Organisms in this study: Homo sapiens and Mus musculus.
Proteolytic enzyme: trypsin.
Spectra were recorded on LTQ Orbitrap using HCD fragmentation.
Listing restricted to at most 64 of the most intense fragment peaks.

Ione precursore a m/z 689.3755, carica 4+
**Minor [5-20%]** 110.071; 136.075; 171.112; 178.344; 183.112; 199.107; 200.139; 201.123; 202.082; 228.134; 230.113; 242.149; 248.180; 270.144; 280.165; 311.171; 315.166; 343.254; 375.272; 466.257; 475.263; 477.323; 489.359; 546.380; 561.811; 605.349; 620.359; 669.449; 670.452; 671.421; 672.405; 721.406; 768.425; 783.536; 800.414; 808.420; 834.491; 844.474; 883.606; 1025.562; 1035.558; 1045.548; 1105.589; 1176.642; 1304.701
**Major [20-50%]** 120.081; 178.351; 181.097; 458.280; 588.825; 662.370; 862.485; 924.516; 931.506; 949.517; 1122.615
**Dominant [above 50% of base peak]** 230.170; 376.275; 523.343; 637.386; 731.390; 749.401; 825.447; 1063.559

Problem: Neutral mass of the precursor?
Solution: Neutral mass: 2753.473 Da; formula: (m/z − 1.00728) × 4.

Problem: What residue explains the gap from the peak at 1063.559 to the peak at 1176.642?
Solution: The distance between the peaks is 113.083, which fits the residue mass of leucine or isoleucine (L/I), 113.084.

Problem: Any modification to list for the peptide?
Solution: Yes - a TMT 6/10/11-plex tag on the N-terminus and a TMT 6/10/11-plex tag on K21.

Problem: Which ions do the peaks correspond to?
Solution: 376.275 y1 | 523.343 y2 | 637.386 y3 | 768.425 y4 | 825.447 y5 | 924.516 y6 | 1025.562 y7 | 1122.615 y8 | 561.811 y8^2+ | 343.254 b1 | 458.280 b2 | 605.349 b3 | 662.370 b4 | 749.401 b5 | 862.485 b6 | 949.517 b7 | 1063.559 b8 | 1176.642 b9 | 1304.701 b10 | 620.359 y3-NH3 | 808.420 y5-NH3 | 1105.589 y8-NH3 | 731.390 b5-H2O | 844.474 b6-H2O | 931.506 b7-H2O | 1045.548 b8-H2O | 721.406 a5 | 834.491 a6 | 1035.558 a8 | 171.112 internal-PT-CO | 181.097 internal-PT-H2O | 183.112 internal-SL-H2O | 199.107 internal-PT | 200.139 internal-NL-CO | 201.123 internal-SL | 202.082 internal-SN | 228.134 internal-NL | 230.113 internal-TQ | 242.149 internal-LQ | 315.166 internal-LSN | 120.081 Imm-F | 230.170 tag ion

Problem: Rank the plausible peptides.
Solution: [TMT6plex]-LDFGSLSNLQVTQPTVGMNFK[TMT6plex]
Confidence in the match: 99%
Other contenders: none

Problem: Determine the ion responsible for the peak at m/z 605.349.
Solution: The peak at m/z 605.349 is the ion b3, which here means the first 3 residues (LDF), charge 1+.

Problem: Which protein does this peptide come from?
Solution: Small ribosomal subunit protein eS17 (RPS17, P08708, Homo sapiens), residues 109 to 129 (not unique: other genes encoding it, 1).

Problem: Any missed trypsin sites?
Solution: Count: 0.

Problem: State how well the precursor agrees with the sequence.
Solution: Error in ppm: -3.6 (calculated m/z 689.3780).